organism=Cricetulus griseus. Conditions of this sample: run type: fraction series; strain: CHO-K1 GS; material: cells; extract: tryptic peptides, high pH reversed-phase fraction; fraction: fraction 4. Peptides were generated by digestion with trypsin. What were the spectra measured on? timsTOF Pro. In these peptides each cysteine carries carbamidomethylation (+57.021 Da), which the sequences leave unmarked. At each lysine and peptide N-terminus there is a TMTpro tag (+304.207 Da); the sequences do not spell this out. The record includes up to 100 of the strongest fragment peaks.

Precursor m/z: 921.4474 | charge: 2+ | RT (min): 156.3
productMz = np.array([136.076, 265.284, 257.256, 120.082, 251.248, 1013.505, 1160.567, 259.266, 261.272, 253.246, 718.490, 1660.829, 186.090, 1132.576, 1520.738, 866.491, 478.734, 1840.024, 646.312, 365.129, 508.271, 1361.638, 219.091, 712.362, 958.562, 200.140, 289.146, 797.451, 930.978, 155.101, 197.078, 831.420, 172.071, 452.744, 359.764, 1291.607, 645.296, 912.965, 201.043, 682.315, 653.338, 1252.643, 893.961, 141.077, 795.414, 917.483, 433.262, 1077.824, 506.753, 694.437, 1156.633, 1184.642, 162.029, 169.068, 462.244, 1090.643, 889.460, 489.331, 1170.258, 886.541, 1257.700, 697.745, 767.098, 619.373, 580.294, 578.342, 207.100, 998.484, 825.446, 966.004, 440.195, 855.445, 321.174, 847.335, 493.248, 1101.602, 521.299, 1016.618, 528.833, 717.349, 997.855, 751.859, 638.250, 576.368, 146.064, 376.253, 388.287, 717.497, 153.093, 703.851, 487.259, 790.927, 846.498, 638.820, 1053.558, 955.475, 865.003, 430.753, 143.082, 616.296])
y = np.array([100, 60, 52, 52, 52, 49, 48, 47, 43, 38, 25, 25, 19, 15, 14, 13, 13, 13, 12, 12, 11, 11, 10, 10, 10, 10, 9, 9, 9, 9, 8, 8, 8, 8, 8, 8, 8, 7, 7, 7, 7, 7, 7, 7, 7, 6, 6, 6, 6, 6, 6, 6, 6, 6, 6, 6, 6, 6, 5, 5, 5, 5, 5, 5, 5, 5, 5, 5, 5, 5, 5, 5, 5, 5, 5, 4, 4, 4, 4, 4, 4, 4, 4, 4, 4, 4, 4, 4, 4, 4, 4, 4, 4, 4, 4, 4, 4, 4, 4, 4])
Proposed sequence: ALSGYCGFMAANLY [confident, 98%]
Modifications: only the fixed ones
Error: -0.6 ppm
Share of listed intensity explained: 28%
Specificity: one end was not made by the enzyme
Residues the ladder does not order: G4-G7, A10-L13
Identified fragments: y6 (682.315); b1 (376.253); b2 (489.331); b3 (576.368); b7 (1013.505); b8 (1160.567); b9 (1291.607); b13 (1660.829); a8 (1132.576); internal CGF (365.129); imm. F (120.082); imm. Y (136.076)